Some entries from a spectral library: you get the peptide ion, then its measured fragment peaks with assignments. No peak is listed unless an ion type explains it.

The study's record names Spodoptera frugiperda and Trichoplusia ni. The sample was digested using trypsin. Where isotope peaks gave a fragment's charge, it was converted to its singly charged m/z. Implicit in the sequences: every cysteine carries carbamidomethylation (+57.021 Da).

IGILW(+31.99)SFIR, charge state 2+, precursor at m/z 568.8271
120.081 44 imm(F)
143.118 22 a2
158.092 5 y1-NH3
171.113 26 b2
175.119 39 y1
271.176 7 y2-NH3
284.196 13 b3
288.203 5 y2
435.272 6 y3
522.303 33 y4
723.345 45 y5-NH3
740.371 51 y5
853.455 99 y6
966.536 16 y7
1023.560 100 y8
Reliability: 0.90

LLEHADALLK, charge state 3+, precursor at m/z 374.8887
110.072 69 imm(H)
129.102 80 y1-H2O
130.086 74 y1-NH3
147.113 100 y1
187.144 14 y3²⁺
199.180 44 a2
227.176 8 b2
260.197 39 y2
324.130 11 int(HAD)
371.191 13 int(ADAL)
380.192 13 int(LEH)
395.166 14 int(HADA)
444.320 12 y4
559.343 15 y5
630.384 36 y6
750.376 23 b7
767.440 77 y7
878.472 25 y8-H2O
896.481 10 y8
1009.562 9 y9
Reliability: 0.99

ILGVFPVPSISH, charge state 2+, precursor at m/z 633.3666
110.072 22 imm(H)
120.081 70 imm(F)
143.118 5 int(LG-CO)
156.077 25 y1
169.134 12 int(PV-CO)
171.113 5 int(LG)
173.129 4 int(SI-CO)
183.113 4 int(SI-H2O)
185.092 9 int(PS)
197.128 14 int(PV)
199.181 76 a2
201.123 11 int(SI)
217.134 4 int(FP-CO)
225.099 10 y2-H2O
227.175 45 b2
243.109 26 y2
245.128 6 int(FP)
270.181 19 int(LGV)
280.166 13 int(PSI-H2O)
284.197 58 b3
298.176 10 int(PSI)
304.165 12 int(GVF)
344.197 5 int(VFP)
355.270 16 a4
356.192 7 y3
383.265 4 b4
385.208 13 int(PSIS)
417.251 7 int(LGVF)
522.267 10 y5-H2O
540.279 100 y5
639.345 4 y6
736.399 25 y7
883.469 20 y8
1039.554 7 y10
Reliability: 0.99

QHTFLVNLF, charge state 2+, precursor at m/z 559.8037
110.072 25 imm(H)
120.081 100 imm(F)
166.087 14 y1
185.165 6 int(LV-CO)
200.140 11 int(NL-CO)
213.160 4 int(LV)
214.118 5 int(VN)
228.134 6 int(NL)
231.113 3 int(TF-H2O)
248.114 6 b2-H2O
249.098 8 b2-NH3
249.124 9 int(TF)
261.160 5 y2-H2O
266.125 5 b2
305.161 4 b5-H2O²⁺
349.164 4 b3-H2O
350.143 6 b3-NH3
497.213 9 b4-NH3
514.243 4 b4
609.316 5 b5-H2O
610.303 7 b5-NH3
627.325 14 b5
708.380 5 b6-H2O
726.391 6 b6
822.424 9 b7-H2O
840.436 9 b7
Reliability: 0.99

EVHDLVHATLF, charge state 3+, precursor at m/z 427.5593
110.072 38 imm(H)
120.081 100 imm(F)
166.086 35 y1
173.092 2 int(AT)
201.123 9 a2
209.103 2 int(HA)
229.118 2 b2
237.135 1 int(VH)
253.093 2 int(HD)
348.167 4 b3-H2O
366.177 5 b3
463.192 5 b4-H2O
465.247 4 int(VHDL)
481.202 3 b4
576.277 7 b5-H2O
594.285 5 b5
675.344 9 b6-H2O
693.357 8 b6
812.405 21 b7-H2O
830.416 15 b7
883.441 5 b8-H2O
901.452 6 b8
984.489 10 b9-H2O
1002.499 2 b9
Reliability: 0.99